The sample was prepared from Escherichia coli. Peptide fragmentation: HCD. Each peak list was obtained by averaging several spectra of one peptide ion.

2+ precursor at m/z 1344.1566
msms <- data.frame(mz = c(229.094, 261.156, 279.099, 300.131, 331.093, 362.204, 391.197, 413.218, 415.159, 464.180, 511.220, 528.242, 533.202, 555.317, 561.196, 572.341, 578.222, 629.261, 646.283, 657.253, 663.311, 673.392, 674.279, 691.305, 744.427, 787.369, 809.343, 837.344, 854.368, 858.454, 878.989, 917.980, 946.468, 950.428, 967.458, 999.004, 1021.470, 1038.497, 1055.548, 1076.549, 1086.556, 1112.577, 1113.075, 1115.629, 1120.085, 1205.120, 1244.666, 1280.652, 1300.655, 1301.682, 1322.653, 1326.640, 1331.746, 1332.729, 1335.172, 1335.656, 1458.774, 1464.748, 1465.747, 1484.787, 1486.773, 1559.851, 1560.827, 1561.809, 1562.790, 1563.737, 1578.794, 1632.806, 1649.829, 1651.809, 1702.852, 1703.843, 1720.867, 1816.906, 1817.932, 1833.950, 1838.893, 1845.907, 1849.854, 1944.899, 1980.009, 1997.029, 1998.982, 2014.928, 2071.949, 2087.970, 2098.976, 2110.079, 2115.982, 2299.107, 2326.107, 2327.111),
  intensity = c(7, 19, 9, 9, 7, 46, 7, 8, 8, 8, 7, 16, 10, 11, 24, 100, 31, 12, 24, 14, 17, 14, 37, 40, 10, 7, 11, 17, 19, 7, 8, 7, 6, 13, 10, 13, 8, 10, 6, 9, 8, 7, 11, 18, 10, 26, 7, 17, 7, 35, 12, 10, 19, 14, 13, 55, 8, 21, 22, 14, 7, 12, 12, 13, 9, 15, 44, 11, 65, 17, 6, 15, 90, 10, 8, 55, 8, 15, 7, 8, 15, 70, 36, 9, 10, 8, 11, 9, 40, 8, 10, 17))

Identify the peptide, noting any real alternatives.
YDANNIYLAANYGETRNATPITNK
Posterior probability: 99%

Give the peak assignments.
[(261.156, "y2"), (362.204, "y3"), (572.341, "y5"), (673.392, "y6"), (744.427, "y7"), (1115.629, "y10"), (1244.666, "y11"), (1301.682, "y12"), (1464.748, "y13"), (1578.794, "y14"), (1649.829, "y15"), (1720.867, "y16"), (1833.950, "y17"), (1997.029, "y18"), (999.004, "y18(2+)"), (2110.079, "y19"), (1055.548, "y19(2+)"), (1112.577, "y20(2+)"), (1205.120, "y22(2+)"), (279.099, "b2"), (464.180, "b4"), (578.222, "b5"), (691.305, "b6"), (854.368, "b7"), (967.458, "b8"), (1038.497, "b9"), (2014.928, "b18"), (2115.982, "b19"), (2326.107, "b21"), (555.317, "y5-NH3"), (1632.806, "y15-NH3"), (1702.852, "y16-H2O"), (1703.843, "y16-NH3"), (1816.906, "y17-NH3"), (1980.009, "y18-NH3"), (561.196, "b5-NH3"), (674.279, "b6-NH3"), (837.344, "b7-NH3"), (950.428, "b8-NH3"), (1021.470, "b9-NH3"), (2098.976, "b19-NH3"), (663.311, "a6"), (2087.970, "a19"), (1335.172, "parent-H2O(2+)"), (1335.656, "parent-NH3(2+)"), (229.094, "internal NN"), (300.131, "internal ANN"), (391.197, "internal NIY"), (413.218, "internal ANNI"), (415.159, "internal DANN"), (1113.075, "y20(2+) M+1"), (1465.747, "y13 M+1"), (1817.932, "y17-NH3 M+1"), (2327.111, "b21 M+1")]